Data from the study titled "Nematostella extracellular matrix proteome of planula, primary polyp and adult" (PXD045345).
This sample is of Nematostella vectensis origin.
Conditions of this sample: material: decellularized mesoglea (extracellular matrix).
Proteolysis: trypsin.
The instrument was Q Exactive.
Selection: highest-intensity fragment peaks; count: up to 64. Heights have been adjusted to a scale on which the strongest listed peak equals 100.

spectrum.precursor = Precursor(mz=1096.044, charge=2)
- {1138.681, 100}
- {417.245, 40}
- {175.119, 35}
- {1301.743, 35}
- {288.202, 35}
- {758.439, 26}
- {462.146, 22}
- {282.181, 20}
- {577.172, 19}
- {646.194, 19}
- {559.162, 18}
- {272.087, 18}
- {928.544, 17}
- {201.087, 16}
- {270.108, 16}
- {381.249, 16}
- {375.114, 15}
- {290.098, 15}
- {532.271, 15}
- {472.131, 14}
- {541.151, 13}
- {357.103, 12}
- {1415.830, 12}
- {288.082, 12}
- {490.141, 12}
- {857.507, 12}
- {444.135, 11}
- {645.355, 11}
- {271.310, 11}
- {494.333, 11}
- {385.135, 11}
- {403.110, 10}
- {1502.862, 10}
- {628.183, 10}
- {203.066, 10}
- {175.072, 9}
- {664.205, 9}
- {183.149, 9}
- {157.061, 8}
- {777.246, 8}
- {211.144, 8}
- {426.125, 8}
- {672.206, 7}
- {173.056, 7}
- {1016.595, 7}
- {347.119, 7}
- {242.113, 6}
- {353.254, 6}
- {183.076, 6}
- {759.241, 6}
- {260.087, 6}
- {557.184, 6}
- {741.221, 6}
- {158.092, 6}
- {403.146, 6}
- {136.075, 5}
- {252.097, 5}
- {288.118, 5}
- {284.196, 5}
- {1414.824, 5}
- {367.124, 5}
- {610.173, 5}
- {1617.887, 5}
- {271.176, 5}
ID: [Acetyl]-ASSDGDDSLYPIAVLIDELR, 99%
Modified residues: acetylation on the N-terminus
Molecular formula: C95H151N23O36
Calculated mass: 2190.0692 Da
Matched intensity: 72%
Bonds covered: 14 of 19
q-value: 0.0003
Protein match: Phosphatase PP2A regulatory subunit A/Splicing factor 3B subunit 1-like HEAT repeat domain-containing protein (NEMVEDRAFT_v1g237453, A7SRI7)
Organism: Nematostella vectensis
Peak assignments:
136.075,Y immonium
157.061,int(SS-H2O)
158.092,y(1)-NH3
173.056,int(DG)
175.072,int(SS)
175.119,y(1)
183.076,b(2)-H2O
183.149,int(PI-CO)
201.087,b(2)
203.066,int(SD)
211.144,int(PI)
260.087,int(SDG)
270.108,b(3)-H2O
271.176,y(2)-NH3
272.087,int(SSD-H2O)
282.181,int(PIA)
284.196,int(IAV)
288.082,int(DGD)
288.118,b(3)
288.202,y(2)
290.098,int(SSD)
347.119,int(SSDG)
375.114,int(SDGD)
381.249,int(PIAV)
385.135,b(4)-H2O
403.110,int(DGDD)
403.146,b(4)
417.245,y(3)
494.333,int(PIAVL)
532.271,y(4)
557.184,b(6)-H2O
645.355,y(5)
672.206,b(7)-H2O
758.439,y(6)
759.241,b(8)-H2O
777.246,b(8)
857.507,y(7)
928.544,y(8)
1138.681,y(10)
1301.743,y(11)
1414.824,y(12)